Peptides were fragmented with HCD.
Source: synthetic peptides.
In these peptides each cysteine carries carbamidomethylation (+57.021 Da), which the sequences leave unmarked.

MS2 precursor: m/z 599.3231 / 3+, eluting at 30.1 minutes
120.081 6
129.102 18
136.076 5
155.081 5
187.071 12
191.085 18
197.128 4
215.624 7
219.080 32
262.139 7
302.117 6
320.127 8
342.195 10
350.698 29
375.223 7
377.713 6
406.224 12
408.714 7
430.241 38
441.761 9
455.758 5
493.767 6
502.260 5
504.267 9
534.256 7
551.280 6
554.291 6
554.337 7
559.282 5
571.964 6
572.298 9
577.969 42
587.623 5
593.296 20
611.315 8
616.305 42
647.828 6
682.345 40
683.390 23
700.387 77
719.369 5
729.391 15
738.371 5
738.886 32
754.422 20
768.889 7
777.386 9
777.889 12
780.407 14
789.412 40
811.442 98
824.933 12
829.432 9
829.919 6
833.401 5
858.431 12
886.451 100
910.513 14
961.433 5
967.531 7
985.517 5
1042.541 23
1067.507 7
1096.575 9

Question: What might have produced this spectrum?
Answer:
1) IRAVNEAGVGEPVELDK, probability 99%

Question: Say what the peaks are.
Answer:
- y1-H2O, 129.10
- internal-GE, 187.07
- internal-PV, 197.13
- y2, 262.14
- b6++, 342.20
- y6++, 350.70
- y3, 375.22
- b7++, 377.71
- b8++, 406.22
- b9++, 455.76
- y4, 504.27
- b5, 554.34
- b6, 683.39
- y6, 700.39
- y14-H2O++, 719.37
- b7, 754.42
- b8, 811.44
- y7, 829.43
- y8, 886.45
- b9, 910.51
- b10, 967.53
- y9, 985.52
- y10, 1042.54
- b11, 1096.58

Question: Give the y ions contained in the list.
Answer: y2, y3, y4, y6, y7, y8, y9 and y10.

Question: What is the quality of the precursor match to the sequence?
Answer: Using the theoretical m/z of 599.3231, one obtains an error of -0.1 ppm.

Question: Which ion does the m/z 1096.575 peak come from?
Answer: The peak at m/z 1096.575 comes from b11, that is, the first 11 residues (IRAVNEAGVGE), charge 1+.

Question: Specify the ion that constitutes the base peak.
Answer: The ion y8 gives the peak at m/z 886.451; it corresponds to the last 8 residues (GEPVELDK), charge 1+.